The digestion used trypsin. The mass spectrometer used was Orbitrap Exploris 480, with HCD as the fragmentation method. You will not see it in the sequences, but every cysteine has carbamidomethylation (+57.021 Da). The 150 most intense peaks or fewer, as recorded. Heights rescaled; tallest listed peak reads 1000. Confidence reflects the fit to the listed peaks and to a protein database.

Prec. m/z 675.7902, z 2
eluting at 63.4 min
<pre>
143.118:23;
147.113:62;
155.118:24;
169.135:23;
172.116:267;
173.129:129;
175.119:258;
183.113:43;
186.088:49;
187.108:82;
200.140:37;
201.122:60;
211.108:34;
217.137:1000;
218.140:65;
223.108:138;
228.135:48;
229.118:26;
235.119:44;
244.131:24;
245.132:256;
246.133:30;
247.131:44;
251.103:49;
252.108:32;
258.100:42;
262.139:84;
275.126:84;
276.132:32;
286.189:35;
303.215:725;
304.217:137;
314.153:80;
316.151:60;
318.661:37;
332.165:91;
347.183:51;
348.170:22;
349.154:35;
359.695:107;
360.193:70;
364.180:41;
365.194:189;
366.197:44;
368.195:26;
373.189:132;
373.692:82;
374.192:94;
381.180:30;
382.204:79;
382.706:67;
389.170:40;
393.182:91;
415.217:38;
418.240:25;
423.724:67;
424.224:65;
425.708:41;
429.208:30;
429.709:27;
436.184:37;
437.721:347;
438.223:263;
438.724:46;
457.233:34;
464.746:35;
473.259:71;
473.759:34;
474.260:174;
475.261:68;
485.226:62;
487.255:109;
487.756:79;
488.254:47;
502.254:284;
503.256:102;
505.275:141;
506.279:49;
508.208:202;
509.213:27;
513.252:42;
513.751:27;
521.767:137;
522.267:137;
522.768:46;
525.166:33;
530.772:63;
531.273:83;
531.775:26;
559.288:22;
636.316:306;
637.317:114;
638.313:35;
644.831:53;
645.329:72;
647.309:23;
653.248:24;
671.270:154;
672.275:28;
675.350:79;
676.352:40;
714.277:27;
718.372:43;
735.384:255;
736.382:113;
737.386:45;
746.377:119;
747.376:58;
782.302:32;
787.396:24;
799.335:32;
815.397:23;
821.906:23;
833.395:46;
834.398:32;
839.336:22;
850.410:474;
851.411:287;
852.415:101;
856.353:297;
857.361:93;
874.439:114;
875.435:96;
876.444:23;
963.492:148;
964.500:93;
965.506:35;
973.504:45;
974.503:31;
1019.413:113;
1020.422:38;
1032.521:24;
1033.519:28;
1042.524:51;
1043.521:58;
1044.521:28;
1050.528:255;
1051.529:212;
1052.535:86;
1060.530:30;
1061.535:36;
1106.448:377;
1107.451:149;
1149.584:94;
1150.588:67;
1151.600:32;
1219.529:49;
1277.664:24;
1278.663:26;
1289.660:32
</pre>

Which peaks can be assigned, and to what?
147.113 y1; 262.139 y2; 393.182 y3; 508.208 y4; 671.270 y5; 799.335 y6; 856.353 y7; 1019.413 y8; 1106.448 y9; 1219.529 y10; 245.132 b2; 332.165 b3; 244.131 y2-H2O; 782.302 y6-NH3; 314.153 b3-H2O; 217.137 a2; 349.154 int YGQ; 436.184 int SYGQ; 525.166 int YN[+0.9840]MD; 218.140 a2 iso1; 246.133 b2 iso1; 509.213 y4 iso1; 672.275 y5 iso1; 857.361 y7 iso1; 1020.422 y8 iso1; 1107.451 y9 iso1

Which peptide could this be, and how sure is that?
MLSYGQYN[+0.9840]MDK (near certain, 99%)

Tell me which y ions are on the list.
y1, y2, y3, y4, y5, y6, y7, y8, y9 and y10.

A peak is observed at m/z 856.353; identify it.
m/z 856.353: y7, the last 7 residues (GQYNMDK), charge 1+.